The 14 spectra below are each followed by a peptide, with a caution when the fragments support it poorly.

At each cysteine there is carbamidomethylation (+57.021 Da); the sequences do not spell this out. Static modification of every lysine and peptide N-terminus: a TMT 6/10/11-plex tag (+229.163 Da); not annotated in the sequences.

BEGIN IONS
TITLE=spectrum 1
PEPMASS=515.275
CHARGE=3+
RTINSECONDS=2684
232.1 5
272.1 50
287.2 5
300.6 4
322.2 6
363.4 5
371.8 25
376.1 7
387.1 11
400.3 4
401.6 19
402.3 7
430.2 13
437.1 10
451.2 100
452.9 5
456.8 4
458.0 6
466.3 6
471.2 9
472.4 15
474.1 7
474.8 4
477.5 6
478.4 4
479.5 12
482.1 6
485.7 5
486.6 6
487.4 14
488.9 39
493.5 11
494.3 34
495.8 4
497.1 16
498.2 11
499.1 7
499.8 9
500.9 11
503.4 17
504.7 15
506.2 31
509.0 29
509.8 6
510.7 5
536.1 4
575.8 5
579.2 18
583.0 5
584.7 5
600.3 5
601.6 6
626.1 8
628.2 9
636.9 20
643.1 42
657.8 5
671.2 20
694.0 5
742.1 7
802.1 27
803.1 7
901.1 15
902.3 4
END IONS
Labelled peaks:
* 272.1 = y2
* 387.1 = y3
* 643.1 = y5
* 322.2 = y5(2+)
* 742.1 = y6
* 371.8 = y6(2+)
* 437.1 = y7(2+)
* 472.4 = y8(2+)
* 471.2 = b2
* 600.3 = b3
* 671.2 = b4
* 802.1 = b5
* 401.6 = b5(2+)
* 451.2 = b6(2+)
* 579.2 = b8(2+)
* 636.9 = b9(2+)
* 497.1 = y4-H2O
* 506.2 = b7-H2O(2+)
* 803.1 = b5 M+1
Possible identities:
1. QLEAMVQQDPR (prob. 99%)
Chemical formula: C62[13C]4H111N18[15N]O21S; From protein: Trafficking protein particle complex subunit 12 (Trappc12, Q8K2L8); Residues: 738-748; Observed mass: 1542.803 Da

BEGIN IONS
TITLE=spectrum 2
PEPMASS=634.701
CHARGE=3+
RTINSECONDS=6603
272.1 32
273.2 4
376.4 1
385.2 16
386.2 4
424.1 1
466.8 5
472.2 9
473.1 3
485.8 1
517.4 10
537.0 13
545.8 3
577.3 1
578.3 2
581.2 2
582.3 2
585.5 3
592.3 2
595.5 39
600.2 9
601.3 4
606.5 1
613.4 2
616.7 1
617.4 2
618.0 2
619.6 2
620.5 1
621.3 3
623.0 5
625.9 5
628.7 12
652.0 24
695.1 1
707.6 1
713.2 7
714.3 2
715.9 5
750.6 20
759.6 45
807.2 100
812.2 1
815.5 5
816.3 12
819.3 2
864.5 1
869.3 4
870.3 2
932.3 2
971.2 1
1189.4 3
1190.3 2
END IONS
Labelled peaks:
* 272.1 = y2
* 385.2 = y3
* 472.2 = y4
* 600.2 = y5
* 713.2 = y6
* 869.3 = y8
* 517.4 = b7(2+)
* 545.8 = b8(2+)
* 1189.4 = b9
* 595.5 = b9(2+)
* 652.0 = b10(2+)
* 715.9 = b11(2+)
* 759.6 = b12(2+)
* 816.3 = b13(2+)
* 537.0 = b8-H2O(2+)
* 750.6 = b12-H2O(2+)
* 807.2 = b13-H2O(2+)
* 628.7 = precursor-H2O(3+)
* 386.2 = y3 M+1
* 473.1 = y4 M+1
* 601.3 = y5 M+1
* 714.3 = y6 M+1
* 870.3 = y8 M+1
* 1190.3 = b9 M+1
Possible identities:
1. AFLEELTGVLQSLPR (prob. 99%)
Chemical formula: C84[13C]4H145N20[15N]O25; From protein: Serine/threonine-protein kinase 11-interacting protein (Stk11ip, Q3TAA7); Residues: 883-897; Observed mass: 1901.081 Da

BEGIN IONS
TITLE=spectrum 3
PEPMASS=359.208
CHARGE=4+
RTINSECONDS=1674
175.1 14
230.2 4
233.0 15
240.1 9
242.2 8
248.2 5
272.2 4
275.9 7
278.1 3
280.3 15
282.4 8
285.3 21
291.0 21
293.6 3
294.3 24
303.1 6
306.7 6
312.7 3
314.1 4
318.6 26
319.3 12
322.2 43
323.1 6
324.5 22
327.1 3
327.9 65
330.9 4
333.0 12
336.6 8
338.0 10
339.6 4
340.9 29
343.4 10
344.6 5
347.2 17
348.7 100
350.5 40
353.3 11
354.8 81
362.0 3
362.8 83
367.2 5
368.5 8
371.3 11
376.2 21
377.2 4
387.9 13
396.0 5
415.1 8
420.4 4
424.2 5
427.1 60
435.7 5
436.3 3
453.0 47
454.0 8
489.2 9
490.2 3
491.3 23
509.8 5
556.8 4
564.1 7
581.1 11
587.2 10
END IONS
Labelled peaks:
* 175.1 = y1
* 322.2 = y2
* 453.0 = y3
* 581.1 = y4
* 291.0 = y4(2+)
* 587.2 = b1
* 294.3 = b1(2+)
* 362.8 = b2(2+)
* 427.1 = b3(2+)
* 491.3 = b4(2+)
* 327.9 = b4(3+)
* 354.8 = precursor-H2O(4+)
* 454.0 = y3 M+1
Possible identities:
1. KHEQMFR (prob. 99%)
Chemical formula: C58[13C]8H106N16[15N]2O15S; From protein: Glutamate receptor ionotropic, NMDA 1 (Grin1, P35438); Residues: 37-43; Observed mass: 1432.803 Da

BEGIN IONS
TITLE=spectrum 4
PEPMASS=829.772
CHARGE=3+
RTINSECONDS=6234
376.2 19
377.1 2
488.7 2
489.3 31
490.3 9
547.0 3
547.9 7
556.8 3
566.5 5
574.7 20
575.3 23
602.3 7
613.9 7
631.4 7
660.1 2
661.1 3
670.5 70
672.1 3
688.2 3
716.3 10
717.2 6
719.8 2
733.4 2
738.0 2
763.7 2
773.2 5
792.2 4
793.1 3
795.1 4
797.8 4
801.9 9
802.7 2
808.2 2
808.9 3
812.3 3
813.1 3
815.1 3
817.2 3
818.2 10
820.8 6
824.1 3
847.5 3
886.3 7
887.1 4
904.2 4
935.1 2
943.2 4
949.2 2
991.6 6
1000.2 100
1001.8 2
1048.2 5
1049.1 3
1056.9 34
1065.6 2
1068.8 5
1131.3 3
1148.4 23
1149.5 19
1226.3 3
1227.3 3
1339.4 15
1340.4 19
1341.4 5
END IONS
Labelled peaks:
* 376.2 = y1
* 489.3 = y2
* 716.3 = y4
* 847.5 = y5
* 1148.4 = y8
* 575.3 = y8(2+)
* 631.4 = y9(2+)
* 733.4 = b5
* 949.2 = b7
* 1226.3 = b9
* 1339.4 = b10
* 670.5 = b10(2+)
* 820.8 = b13(2+)
* 1000.2 = b16(2+)
* 1056.9 = b17(2+)
* 377.1 = y1 M+1
* 490.3 = y2 M+1
* 717.2 = y4 M+1
* 1149.5 = y8 M+1
* 1227.3 = b9 M+1
Possible identities:
1. SLDGMESYNLPFGMNIIK (prob. 99%)
Chemical formula: C106[13C]8H181N23[15N]2O32S2; From protein: Solute carrier family 23 member 2 (Slc23a2, Q9EPR4); Residues: 592-609; Observed mass: 2486.294 Da

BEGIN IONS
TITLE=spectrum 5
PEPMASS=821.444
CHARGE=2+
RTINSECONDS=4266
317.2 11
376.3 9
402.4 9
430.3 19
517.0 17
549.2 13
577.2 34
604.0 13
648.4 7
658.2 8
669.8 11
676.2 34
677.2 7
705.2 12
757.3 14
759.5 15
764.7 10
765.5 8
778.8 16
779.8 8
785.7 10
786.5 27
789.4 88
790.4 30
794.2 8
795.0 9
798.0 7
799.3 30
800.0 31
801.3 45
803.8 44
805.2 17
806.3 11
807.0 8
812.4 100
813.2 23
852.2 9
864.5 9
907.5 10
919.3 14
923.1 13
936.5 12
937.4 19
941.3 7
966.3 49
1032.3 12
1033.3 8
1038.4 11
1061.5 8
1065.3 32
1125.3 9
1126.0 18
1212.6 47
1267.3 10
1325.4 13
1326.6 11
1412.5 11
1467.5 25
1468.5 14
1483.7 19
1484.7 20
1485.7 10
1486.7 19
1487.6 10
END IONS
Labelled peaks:
* 604.0 = y5
* 705.2 = y6
* 852.2 = y7
* 966.3 = y8
* 1065.3 = y9
* 1212.6 = y10
* 1325.4 = y11
* 317.2 = b1
* 430.3 = b2
* 577.2 = b3
* 676.2 = b4
* 937.4 = b6
* 1038.4 = b7
* 1267.3 = b9
* 1467.5 = b11
* 658.2 = b4-H2O
* 919.3 = b6-H2O
* 549.2 = a3
* 648.4 = a4
* 812.4 = precursor-H2O(2+)
* 677.2 = b4 M+1
* 1326.6 = y11 M+1
* 1468.5 = b11 M+1
Possible identities:
1. SLFVNFTTQAER (prob. 99%)
Chemical formula: C71[13C]4H117N18[15N]O22; From protein: Protein furry homolog (Fry, E9Q8I9); Residues: 69-80; Observed mass: 1640.873 Da

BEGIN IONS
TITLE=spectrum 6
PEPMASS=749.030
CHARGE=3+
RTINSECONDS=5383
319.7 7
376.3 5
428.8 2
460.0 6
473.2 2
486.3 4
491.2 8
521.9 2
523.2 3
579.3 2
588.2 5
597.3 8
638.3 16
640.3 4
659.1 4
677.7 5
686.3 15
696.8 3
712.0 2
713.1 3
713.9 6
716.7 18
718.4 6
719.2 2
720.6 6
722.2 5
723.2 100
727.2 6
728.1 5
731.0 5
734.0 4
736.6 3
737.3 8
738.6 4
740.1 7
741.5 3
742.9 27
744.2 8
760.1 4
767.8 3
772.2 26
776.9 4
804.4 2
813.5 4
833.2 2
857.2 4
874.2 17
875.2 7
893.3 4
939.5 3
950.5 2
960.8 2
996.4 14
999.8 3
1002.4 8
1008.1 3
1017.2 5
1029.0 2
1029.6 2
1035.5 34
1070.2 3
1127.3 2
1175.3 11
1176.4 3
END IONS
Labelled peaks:
* 460.0 = y4
* 597.3 = y5
* 744.2 = y6
* 1175.3 = y10
* 588.2 = y10(2+)
* 638.3 = y11(2+)
* 686.3 = y12(2+)
* 473.2 = b3
* 659.1 = b4
* 760.1 = b5
* 874.2 = b6
* 893.3 = b14(2+)
* 1035.5 = b17(2+)
* 727.2 = y6-NH3
* 875.2 = b6 M+1
* 1176.4 = y10 M+1
Possible identities:
1. DGAWTNPVGTCLFHNNGR (prob. 99%)
Chemical formula: C94[13C]4H146N29[15N]O29S; From protein: HECT domain E3 ubiquitin protein ligase 4 (Hectd4, E9Q2E4); Residues: 2449-2466; Observed mass: 2244.068 Da

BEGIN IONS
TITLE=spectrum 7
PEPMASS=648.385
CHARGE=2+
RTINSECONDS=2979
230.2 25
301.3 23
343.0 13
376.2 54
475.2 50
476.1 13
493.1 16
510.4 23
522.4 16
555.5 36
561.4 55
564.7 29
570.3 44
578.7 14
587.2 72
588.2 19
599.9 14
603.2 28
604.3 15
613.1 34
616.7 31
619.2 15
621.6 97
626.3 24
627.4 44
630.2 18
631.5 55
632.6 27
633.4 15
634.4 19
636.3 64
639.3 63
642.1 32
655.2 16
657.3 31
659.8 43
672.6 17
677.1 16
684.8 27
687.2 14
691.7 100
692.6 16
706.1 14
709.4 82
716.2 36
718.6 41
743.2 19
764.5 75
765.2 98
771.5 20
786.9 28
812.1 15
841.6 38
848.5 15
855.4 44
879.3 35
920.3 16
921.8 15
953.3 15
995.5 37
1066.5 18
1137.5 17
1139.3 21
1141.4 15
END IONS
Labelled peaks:
* 376.2 = y1
* 475.2 = y2
* 709.4 = y4
* 953.3 = y6
* 343.0 = b1
* 587.2 = b3
* 920.3 = b6
* 639.3 = precursor-H2O(2+)
* 476.1 = y2 M+1
* 588.2 = b3 M+1
Possible identities:
1. IEDYAVK (prob. 50%)
2. EYDALVK (prob. 10%)
Observed mass: 1294.755 Da

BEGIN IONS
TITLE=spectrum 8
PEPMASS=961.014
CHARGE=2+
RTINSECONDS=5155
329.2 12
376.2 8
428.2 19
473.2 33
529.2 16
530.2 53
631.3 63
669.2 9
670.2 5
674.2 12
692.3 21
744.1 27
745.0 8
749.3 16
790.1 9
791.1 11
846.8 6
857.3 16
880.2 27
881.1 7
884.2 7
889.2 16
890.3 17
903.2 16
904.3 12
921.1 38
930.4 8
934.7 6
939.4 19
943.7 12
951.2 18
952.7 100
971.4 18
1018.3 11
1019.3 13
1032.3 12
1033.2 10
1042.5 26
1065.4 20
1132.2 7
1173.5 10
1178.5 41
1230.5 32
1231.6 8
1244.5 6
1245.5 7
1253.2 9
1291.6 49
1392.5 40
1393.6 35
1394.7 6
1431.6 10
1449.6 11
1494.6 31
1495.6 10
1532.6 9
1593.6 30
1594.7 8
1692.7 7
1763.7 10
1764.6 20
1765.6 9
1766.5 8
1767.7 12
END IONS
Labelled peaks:
* 669.2 = y6
* 1244.5 = y11
* 1032.3 = b6
* 473.2 = b2-H2O
* 1033.2 = b6 M+1
Possible identities:
1. CTWLIEGYPNAVLR (prob. 90%)
Chemical formula: C85[13C]4H138N21[15N]O23S; From protein: Attractin-like protein 1 (Atrnl1, Q6A051); Residues: 118-131; Observed mass: 1920.013 Da

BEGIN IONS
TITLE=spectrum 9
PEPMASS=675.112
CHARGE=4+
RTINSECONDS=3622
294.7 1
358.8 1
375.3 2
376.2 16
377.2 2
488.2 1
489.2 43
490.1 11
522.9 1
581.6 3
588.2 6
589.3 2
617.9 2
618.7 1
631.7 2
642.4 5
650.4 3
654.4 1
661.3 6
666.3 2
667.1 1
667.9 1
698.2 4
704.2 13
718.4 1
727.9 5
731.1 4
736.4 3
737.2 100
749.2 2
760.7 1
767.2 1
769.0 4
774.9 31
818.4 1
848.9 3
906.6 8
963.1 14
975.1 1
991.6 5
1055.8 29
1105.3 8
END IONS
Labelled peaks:
* 376.2 = y1
* 489.2 = y2
* 588.2 = y3
* 769.0 = y11(2+)
* 650.4 = y15(3+)
* 749.2 = b4
* 848.9 = b12(2+)
* 906.6 = b13(2+)
* 963.1 = b14(2+)
* 991.6 = b15(2+)
* 1055.8 = b16(2+)
* 1105.3 = b17(2+)
* 377.2 = y1 M+1
* 589.3 = y3 M+1
Possible identities:
1. NYNQPSEVTDRYDLGQVIK (prob. 99%)
Chemical formula: C113[13C]8H191N29[15N]2O38; From protein: CaM kinase-like vesicle-associated protein (Camkv, Q3UHL1); Residues: 13-31; Observed mass: 2696.419 Da

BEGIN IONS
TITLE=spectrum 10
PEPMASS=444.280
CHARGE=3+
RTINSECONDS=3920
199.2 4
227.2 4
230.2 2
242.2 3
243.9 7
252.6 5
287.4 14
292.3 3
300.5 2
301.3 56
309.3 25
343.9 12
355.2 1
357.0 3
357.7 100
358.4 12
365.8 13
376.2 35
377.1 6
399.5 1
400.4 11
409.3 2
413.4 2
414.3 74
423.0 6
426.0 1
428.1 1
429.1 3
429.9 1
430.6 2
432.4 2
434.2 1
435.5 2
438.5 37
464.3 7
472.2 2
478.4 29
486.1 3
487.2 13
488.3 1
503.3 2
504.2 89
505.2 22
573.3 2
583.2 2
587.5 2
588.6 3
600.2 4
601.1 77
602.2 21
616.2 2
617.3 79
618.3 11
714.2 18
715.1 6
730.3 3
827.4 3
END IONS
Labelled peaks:
* 376.2 = y1
* 504.2 = y2
* 252.6 = y2(2+)
* 617.3 = y3
* 309.3 = y3(2+)
* 730.3 = y4
* 365.8 = y4(2+)
* 601.1 = b3
* 301.3 = b3(2+)
* 714.2 = b4
* 357.7 = b4(2+)
* 827.4 = b5
* 414.3 = b5(2+)
* 478.4 = b6(2+)
* 487.2 = y2-NH3
* 600.2 = y3-NH3
* 583.2 = b3-H2O
* 438.5 = precursor-H2O(3+)
* 488.3 = y2-NH3 M+1
* 505.2 = y2 M+1
* 602.2 = b3 M+1
* 618.3 = y3 M+1
* 715.1 = b4 M+1
Possible identities:
1. FSHILQK (prob. 90%)
Chemical formula: C57[13C]8H105N13[15N]2O14; Observed mass: 1329.818 Da

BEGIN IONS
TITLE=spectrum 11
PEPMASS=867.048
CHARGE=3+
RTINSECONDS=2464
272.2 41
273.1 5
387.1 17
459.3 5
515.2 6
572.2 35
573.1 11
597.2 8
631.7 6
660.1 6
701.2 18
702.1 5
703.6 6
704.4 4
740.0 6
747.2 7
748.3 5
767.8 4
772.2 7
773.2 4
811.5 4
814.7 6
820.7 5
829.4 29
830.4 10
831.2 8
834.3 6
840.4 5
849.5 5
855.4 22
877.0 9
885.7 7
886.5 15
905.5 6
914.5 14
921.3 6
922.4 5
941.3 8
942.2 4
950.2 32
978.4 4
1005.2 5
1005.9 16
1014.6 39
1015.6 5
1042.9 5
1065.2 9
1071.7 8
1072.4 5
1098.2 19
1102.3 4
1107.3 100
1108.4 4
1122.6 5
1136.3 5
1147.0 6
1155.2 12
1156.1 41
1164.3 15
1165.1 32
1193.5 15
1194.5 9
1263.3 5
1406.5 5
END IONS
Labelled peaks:
* 272.2 = y2
* 387.1 = y3
* 515.2 = y5
* 572.2 = y6
* 701.2 = y7
* 772.2 = y8
* 1102.3 = y11
* 631.7 = y12(2+)
* 1406.5 = y14
* 703.6 = y14(2+)
* 767.8 = y16(2+)
* 459.3 = b3
* 747.2 = b7
* 834.3 = b8
* 921.3 = b9
* 978.4 = b10
* 1065.2 = b11
* 1122.6 = b12
* 1193.5 = b13
* 597.2 = b13(2+)
* 914.5 = b19(2+)
* 950.2 = b20(2+)
* 1014.6 = b21(2+)
* 1071.7 = b23(2+)
* 1107.3 = b24(2+)
* 1164.3 = b25(2+)
* 877.0 = b18-H2O(2+)
* 1098.2 = b24-H2O(2+)
* 829.4 = y9 or b17(2+)
* 941.3 = b20-H2O(2+) or b20-NH3(2+)
* 702.1 = y7 M+1
* 773.2 = y8 M+1
* 1194.5 = b13 M+1
Possible identities:
1. GATGGSSSSGSGAGSCCLGAEGGADPR (prob. 99%)
Chemical formula: C96[13C]4H164N33[15N]O43S2; From protein: Diacylglycerol kinase iota (Dgki, D3YWQ0); Residues: 62-88; Observed mass: 2598.122 Da

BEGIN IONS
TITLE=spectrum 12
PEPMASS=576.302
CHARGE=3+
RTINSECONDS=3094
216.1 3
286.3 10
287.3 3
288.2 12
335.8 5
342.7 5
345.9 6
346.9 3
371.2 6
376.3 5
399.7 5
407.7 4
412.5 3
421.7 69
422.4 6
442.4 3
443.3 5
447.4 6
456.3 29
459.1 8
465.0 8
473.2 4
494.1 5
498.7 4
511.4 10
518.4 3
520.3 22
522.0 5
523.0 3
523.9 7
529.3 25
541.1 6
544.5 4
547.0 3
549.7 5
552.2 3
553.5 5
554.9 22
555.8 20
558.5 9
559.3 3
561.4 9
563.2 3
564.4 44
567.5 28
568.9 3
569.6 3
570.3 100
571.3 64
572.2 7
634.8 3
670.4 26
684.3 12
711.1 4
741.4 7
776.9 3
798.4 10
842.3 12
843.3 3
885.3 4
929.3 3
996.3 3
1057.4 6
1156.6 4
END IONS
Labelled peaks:
* 288.2 = y2
* 571.3 = y5
* 286.3 = y5(2+)
* 670.4 = y6
* 798.4 = y7
* 399.7 = y7(2+)
* 443.3 = y8(2+)
* 634.8 = y12(2+)
* 684.3 = b4
* 741.4 = b5
* 842.3 = b6
* 421.7 = b6(2+)
* 1057.4 = b8
* 529.3 = b8(2+)
* 1156.6 = b9
* 776.9 = b13(2+)
* 520.3 = b8-H2O(2+)
* 456.3 = b7-H2O(2+) or y4-H2O
* 570.3 = precursor-H2O(3+)
* 572.2 = y5 M+1
* 843.3 = b6 M+1
Possible identities:
1. DNPQGTSQVPADLR (prob. 99%)
Chemical formula: C69[13C]4H120N21[15N]O26; From protein: Guanylate cyclase soluble subunit alpha-2 (Gucy1a2, F8VQK3); Residues: 302-315; Observed mass: 1725.884 Da

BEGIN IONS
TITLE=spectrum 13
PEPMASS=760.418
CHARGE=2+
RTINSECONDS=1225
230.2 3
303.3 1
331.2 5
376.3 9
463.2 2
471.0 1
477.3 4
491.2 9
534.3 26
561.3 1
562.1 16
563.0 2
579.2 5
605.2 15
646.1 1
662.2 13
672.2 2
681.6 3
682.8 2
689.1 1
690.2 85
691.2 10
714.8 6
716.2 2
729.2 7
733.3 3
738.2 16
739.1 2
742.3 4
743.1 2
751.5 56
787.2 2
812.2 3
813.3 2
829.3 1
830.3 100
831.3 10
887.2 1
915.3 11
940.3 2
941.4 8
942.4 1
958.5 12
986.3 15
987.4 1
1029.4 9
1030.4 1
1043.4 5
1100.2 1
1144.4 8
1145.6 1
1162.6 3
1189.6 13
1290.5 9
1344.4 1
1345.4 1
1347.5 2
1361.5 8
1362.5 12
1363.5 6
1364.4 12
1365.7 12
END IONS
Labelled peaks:
* 376.3 = y1
* 477.3 = y2
* 534.3 = y3
* 605.2 = y4
* 733.3 = y5
* 830.3 = y6
* 958.5 = y7
* 1029.4 = y8
* 1189.6 = y9
* 331.2 = b1
* 491.2 = b2
* 562.1 = b3
* 690.2 = b4
* 787.2 = b5
* 915.3 = b6
* 986.3 = b7
* 1043.4 = b8
* 1144.4 = b9
* 812.2 = y6-H2O
* 941.4 = y7-NH3
* 672.2 = b4-H2O
* 463.2 = a2
* 662.2 = a4
* 751.5 = precursor-H2O(2+)
* 563.0 = b3 M+1
* 691.2 = b4 M+1
* 831.3 = y6 M+1
* 942.4 = y7-NH3 M+1
* 987.4 = b7 M+1
* 1030.4 = y8 M+1
* 1145.6 = b9 M+1
Possible identities:
1. TCAQPQAGTK (prob. 99%)
Chemical formula: C58[13C]8H112N16[15N]2O20S; From protein: Armadillo repeat containing, X-linked 4 (Armcx4, E9PWM3); Residues: 523-532; Observed mass: 1518.821 Da

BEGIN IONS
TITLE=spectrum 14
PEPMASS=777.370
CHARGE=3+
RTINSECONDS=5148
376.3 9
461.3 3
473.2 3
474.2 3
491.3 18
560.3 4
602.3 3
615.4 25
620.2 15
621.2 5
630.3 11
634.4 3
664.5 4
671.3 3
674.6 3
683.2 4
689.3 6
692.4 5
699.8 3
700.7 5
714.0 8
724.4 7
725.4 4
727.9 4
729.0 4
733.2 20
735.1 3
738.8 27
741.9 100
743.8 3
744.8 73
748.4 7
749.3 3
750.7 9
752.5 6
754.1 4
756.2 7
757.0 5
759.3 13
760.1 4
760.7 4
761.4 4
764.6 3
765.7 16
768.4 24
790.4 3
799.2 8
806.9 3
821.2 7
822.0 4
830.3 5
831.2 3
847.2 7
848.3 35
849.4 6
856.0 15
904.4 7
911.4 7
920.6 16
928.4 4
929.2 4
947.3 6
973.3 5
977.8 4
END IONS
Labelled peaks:
* 376.3 = y1
* 491.3 = y2
* 620.2 = y3
* 848.3 = y5
* 630.3 = y9(2+)
* 714.0 = y10(2+)
* 560.3 = b3
* 689.3 = b4
* 904.4 = b6
* 741.9 = b11(2+)
* 856.0 = b13(2+)
* 920.6 = b14(2+)
* 759.3 = b5-NH3
* 973.3 = b7-H3PO4
* 750.7 = b12-H3PO4(2+)
* 744.8 = precursor-H3PO4(3+)
* 621.2 = y3 M+1
* 849.4 = y5 M+1
Possible identities:
1. MQAESQS(ph)PTNVDLEDK (prob. 95%)
Chemical formula: C88[13C]8H159N22[15N]2O38PS; From protein: 182 kDa tankyrase-1-binding protein (Tnks1bp1, P58871); Residues: 1057-1072; Observed mass: 2329.088 Da

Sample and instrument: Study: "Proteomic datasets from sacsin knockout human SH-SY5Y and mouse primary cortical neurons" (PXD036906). Source organism: Mus musculus. The digestion used trypsin. Fragmented using CID. The fragment scans are low resolution (about ±0.5 m/z).